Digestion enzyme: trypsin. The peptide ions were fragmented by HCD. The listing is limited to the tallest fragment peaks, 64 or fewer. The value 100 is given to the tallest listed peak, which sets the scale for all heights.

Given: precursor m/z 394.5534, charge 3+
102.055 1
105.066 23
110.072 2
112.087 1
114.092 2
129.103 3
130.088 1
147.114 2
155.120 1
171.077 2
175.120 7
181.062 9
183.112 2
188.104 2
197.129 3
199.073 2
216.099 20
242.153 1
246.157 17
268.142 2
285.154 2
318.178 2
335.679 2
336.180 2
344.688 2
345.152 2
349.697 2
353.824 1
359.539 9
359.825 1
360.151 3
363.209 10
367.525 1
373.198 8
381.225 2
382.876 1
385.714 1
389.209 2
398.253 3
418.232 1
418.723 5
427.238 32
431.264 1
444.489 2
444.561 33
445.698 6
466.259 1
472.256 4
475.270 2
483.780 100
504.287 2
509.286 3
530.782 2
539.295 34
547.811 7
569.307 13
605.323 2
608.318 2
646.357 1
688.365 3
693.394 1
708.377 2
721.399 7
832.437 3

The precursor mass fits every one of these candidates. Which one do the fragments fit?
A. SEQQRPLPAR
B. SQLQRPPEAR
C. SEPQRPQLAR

B, that is, SQLQRPPEAR. Number of matched b and y ions: 3 for A, 11 for B and 3 for C.

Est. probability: 99%
Fragment matches: 102.055 [imm. E], 112.087 [imm. R-NH3], 175.120 [y1], 188.104 [y3++], 199.073 [b2-NH3], 216.099 [b2], 242.153 [internal-QL], 246.157 [y2], 285.154 [y5++], 363.209 [y6++], 398.253 [internal-LQR], 418.232 [y7-H2O++], 418.723 [y7-NH3++], 427.238 [y7++], 472.256 [y4], 475.270 [y8-NH3++], 483.780 [y8++], 539.295 [y9-NH3++], 547.811 [y9++], 569.307 [y5], 708.377 [y6-NH3]